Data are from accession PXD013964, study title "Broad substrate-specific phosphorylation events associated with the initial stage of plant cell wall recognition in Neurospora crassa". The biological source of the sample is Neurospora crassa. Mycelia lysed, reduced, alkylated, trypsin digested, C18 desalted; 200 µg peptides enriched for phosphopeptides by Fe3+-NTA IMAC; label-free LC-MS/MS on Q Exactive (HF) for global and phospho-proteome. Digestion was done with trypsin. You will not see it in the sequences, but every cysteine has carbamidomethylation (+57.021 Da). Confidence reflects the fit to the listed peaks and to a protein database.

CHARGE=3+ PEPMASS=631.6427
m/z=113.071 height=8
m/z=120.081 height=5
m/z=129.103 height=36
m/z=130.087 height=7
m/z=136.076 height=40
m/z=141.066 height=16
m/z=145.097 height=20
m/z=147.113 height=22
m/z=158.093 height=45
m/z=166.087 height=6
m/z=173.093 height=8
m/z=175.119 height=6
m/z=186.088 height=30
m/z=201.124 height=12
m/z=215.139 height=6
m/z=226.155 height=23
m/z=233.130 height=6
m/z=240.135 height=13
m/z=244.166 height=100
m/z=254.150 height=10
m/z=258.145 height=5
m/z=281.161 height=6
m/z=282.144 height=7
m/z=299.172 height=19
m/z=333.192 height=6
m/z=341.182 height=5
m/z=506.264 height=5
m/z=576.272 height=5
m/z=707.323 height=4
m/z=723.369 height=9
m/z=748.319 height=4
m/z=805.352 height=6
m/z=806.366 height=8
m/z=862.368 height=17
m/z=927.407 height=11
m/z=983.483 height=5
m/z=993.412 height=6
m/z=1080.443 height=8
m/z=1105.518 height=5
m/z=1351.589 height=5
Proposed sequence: NALTGLSMGGGKGGADFDPK
Estimated confidence: 0.90
Modified residues: none; Formula: C80H129N23O28S; Monoisotopic mass: 1891.9098 Da; Explained intensity: 64%; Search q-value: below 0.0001; Protein: NADP-specific glutamate dehydrogenase (gdh, P00369); Taxon: Neurospora crassa; Order not shown by the fragments: N1-A2, T4-M8, G9-K12, G13-D16, F17-D18
Ion assignments: 147.113: y1+; 244.166: y2+; 506.264: y4+; 806.366: y8+; 1105.518: y12+; 186.088: b2+; 299.172: b3+; 129.103: y1-H2O+; 130.087: y1-NH3+; 226.155: y2-H2O+; 341.182: y3-H2O+; 281.161: b3-H2O+; 282.144: b3-NH3+; 158.093: a2+; 201.124: LS internal; 215.139: LT internal; 240.135: GLS-H2O internal; 258.145: GLS internal; 120.081: imm(F)